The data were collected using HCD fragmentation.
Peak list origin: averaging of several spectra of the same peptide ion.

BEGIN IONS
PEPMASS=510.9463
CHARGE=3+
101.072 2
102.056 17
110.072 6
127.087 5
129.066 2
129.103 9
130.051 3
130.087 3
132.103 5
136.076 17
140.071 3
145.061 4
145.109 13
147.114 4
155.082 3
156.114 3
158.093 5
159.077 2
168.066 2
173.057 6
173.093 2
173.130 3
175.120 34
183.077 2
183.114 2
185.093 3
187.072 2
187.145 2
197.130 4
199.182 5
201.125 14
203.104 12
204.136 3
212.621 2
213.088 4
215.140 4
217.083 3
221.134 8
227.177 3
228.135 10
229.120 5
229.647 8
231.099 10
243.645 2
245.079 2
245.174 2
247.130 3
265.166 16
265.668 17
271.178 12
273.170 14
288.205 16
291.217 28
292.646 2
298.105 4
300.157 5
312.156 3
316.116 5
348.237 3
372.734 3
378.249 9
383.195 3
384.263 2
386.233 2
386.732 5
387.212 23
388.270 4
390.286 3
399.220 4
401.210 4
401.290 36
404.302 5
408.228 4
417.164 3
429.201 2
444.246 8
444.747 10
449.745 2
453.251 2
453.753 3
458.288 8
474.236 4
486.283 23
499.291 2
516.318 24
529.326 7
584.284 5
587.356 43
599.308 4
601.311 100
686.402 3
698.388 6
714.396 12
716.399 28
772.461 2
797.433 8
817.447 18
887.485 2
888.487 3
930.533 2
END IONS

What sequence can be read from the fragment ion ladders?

At charge 3+, a precursor m/z of 510.9463 gives a neutral mass of 1529.817 Da.

y ladder, read from the C-terminal end, beginning with water plus a proton (19.018):
y1 175.120: +156.102 = R
y2 288.205: +113.085 = L/I
y3 401.290: +113.085 = L/I
y4 516.318: +115.028 = D
y5 587.356: +71.038 = A
y6 716.399: +129.043 = E
y7 817.447: +101.048 = T
y8 930.533: +113.086 = L/I
Last y ion to whole peptide (MH+): 600.29 = an open gap

Series: b; read from: N-terminus; start: a proton (1.007):
b1 273.170: +272.163 = Q with the terminal +144.10
b2 387.212: +114.042 = N
b3 486.283: +99.071 = V
b4 601.311: +115.028 = D
b5 714.396: +113.085 = L/I

Spectrum assigned to (itraq4)-QNVDITEADIIR (calc. 1529.817 Da). The mass differences alone cannot distinguish L from I.

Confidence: 0.99
Ions assigned:
immonium Q	101.072
immonium E	102.056
whole tag	145.109
y1-NH3	158.093
int. AD-CO	159.077
y1	175.120
int. AD	187.072
int. IT-CO	187.145
int. IT-H2O	197.130
int. II-CO	199.182
int. DI-CO	201.125
int. TE-CO	203.104
int. TE-H2O	213.088
int. IT	215.140
int. II	227.177
int. DI	229.120
int. TE	231.099
a1	245.174
y2-NH3	271.178
b1	273.170
y2	288.205
int. EAD-H2O	298.105
int. ADI	300.157
int. EAD	316.116
y3-NH3	384.263
b2	387.212
y3	401.290
int. TEAD	417.164
int. EADI	429.201
a3	458.288
b3	486.283
y4-NH3	499.291
y4	516.318
b4-NH3	584.284
y5	587.356
b4	601.311
a5	686.402
y6-H2O	698.388
b5	714.396
y6	716.399
b6-H2O	797.433
y7	817.447
y8	930.533